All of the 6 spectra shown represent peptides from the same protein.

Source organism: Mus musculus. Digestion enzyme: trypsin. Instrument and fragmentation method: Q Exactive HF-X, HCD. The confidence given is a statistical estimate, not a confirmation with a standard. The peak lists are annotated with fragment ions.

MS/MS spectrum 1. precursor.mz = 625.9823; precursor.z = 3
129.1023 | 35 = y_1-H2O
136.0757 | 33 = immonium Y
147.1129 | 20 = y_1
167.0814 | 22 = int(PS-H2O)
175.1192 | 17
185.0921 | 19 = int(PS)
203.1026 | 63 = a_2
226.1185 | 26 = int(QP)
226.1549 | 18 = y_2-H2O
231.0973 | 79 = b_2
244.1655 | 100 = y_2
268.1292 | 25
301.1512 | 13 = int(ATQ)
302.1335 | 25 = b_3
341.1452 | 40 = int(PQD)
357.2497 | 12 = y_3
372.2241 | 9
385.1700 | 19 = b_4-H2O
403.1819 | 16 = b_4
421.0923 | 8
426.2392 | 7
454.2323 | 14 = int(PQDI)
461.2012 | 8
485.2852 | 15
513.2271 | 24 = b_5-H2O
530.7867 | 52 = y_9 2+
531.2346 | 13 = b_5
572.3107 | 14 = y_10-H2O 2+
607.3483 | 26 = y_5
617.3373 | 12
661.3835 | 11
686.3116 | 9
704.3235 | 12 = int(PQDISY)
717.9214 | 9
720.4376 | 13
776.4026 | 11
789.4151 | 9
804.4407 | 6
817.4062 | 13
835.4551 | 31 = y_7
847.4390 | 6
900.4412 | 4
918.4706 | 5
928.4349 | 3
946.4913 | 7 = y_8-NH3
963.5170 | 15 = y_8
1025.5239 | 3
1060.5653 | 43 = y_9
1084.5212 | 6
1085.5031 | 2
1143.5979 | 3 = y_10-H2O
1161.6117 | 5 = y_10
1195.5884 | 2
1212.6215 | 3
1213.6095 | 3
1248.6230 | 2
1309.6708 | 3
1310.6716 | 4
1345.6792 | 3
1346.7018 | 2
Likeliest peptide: TEATQPSTPQDISYLPK (high)

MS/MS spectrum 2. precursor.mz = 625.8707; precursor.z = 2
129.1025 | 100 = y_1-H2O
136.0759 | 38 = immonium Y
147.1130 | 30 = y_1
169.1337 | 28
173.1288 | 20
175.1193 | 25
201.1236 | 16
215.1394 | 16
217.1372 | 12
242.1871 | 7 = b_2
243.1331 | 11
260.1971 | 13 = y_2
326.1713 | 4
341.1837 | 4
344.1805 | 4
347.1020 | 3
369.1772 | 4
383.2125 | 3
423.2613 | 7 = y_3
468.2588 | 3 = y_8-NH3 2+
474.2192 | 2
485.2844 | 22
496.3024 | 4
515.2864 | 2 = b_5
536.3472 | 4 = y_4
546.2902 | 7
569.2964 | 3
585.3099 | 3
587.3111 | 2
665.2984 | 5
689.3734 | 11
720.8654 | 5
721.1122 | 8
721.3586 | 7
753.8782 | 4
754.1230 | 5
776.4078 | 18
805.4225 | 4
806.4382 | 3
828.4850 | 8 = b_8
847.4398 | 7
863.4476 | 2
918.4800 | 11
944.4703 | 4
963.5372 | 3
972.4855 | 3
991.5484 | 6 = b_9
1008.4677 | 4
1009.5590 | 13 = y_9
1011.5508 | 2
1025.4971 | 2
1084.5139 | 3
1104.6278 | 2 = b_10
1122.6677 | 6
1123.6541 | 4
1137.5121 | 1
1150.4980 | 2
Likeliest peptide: KLGTDSILYLK (high)

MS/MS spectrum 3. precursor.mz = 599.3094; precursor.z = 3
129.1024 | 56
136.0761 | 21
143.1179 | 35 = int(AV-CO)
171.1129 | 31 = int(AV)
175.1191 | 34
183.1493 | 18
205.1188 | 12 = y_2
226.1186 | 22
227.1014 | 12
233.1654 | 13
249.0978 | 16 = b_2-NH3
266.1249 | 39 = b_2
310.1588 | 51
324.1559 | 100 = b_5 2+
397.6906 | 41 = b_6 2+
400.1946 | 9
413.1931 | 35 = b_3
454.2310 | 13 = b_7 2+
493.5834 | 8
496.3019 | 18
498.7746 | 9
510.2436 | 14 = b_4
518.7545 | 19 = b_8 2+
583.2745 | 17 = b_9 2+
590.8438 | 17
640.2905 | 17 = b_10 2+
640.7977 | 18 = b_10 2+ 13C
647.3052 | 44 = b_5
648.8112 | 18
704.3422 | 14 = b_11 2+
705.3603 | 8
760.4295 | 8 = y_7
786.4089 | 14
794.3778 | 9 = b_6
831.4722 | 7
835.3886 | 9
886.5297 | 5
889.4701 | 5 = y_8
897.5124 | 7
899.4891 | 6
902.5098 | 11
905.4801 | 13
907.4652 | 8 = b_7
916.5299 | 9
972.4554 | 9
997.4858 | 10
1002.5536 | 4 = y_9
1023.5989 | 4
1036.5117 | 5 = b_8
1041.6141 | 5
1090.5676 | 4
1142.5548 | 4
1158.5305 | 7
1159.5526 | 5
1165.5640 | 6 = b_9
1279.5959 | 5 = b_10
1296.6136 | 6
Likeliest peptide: HQFPHFLEENKIAVS (high)

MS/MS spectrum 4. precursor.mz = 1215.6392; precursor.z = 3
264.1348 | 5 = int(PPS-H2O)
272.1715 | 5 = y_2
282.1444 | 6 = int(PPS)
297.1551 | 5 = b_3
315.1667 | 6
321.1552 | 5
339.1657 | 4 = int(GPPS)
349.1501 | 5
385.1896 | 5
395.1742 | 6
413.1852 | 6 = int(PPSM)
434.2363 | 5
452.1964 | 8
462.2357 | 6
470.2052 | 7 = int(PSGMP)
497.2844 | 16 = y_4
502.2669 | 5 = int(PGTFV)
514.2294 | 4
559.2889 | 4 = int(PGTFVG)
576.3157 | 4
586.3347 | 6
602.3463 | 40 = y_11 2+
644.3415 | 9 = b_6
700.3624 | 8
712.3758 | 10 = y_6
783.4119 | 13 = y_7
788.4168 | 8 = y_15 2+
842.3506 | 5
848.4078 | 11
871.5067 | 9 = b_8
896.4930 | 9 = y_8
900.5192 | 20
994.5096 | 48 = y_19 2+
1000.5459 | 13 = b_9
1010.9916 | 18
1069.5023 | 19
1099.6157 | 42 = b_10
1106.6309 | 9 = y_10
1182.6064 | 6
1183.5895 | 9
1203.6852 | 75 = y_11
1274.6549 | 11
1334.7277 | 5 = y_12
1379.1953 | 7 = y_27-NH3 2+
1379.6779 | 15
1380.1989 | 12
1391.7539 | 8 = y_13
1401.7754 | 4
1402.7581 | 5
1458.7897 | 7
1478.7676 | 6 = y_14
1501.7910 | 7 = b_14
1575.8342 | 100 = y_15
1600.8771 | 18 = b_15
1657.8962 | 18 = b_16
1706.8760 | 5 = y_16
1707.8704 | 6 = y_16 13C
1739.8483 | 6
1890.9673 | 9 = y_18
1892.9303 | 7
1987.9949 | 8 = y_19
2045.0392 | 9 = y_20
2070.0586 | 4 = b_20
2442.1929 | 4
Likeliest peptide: AQPTFVKVEVPGTFVGPPSMPSGMPPLLASQPQPR (high)

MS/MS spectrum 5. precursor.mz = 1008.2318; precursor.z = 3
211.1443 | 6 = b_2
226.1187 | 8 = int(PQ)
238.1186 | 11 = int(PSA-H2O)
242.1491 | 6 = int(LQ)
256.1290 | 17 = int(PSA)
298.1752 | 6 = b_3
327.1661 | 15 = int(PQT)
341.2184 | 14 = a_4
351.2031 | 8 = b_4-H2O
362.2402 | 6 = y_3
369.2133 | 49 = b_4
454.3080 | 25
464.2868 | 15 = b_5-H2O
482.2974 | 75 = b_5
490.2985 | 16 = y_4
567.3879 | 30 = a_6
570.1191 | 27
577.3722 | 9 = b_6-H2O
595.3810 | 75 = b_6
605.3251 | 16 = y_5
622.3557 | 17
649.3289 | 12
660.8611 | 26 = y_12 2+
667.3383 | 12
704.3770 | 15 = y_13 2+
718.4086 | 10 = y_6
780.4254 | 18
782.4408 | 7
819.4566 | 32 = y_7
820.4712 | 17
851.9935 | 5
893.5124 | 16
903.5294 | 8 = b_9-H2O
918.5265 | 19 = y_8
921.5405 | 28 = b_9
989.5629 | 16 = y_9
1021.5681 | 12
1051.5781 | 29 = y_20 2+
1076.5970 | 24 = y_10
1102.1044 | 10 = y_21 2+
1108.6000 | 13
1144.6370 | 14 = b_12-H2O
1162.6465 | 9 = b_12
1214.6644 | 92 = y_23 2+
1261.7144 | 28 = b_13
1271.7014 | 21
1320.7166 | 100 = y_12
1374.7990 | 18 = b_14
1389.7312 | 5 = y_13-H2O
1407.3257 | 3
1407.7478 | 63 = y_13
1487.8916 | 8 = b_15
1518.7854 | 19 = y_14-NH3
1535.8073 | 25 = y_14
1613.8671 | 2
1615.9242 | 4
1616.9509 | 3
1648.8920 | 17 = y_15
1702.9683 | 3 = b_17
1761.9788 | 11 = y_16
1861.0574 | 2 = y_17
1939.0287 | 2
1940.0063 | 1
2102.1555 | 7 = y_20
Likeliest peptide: LPSALLPQTPGSVLLQSPFSAVTLDQSKK (high)

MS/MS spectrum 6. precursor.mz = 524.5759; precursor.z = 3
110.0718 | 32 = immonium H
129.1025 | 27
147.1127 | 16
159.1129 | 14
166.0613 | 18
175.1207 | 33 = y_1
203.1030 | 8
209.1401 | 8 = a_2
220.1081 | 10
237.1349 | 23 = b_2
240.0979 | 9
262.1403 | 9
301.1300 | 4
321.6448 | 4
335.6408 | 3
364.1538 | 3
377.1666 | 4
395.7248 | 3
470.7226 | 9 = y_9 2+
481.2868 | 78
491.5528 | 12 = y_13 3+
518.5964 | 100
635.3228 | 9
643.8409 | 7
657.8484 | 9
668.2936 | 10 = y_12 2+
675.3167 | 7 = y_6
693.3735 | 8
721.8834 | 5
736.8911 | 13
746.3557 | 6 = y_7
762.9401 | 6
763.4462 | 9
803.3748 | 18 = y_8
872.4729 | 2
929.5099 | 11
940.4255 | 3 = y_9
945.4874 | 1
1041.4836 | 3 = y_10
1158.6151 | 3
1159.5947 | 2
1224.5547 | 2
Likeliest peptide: VHYMTHGANNNSAR (high)

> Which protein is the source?
Sal-like protein 4 (Sall4, Q8BX22).

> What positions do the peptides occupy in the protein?
KLGTDSILYLK (141-151), TEATQPSTPQDISYLPK (152-168), LPSALLPQTPGSVLLQSPFSAVTLDQSKK (331-359), AQPTFVKVEVPGTFVGPPSMPSGMPPLLASQPQPR (840-874), VHYMTHGANNNSAR (925-938), HQFPHFLEENKIAVS (1053-1067).

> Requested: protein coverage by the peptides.
Coverage 11% (121/1067 residues).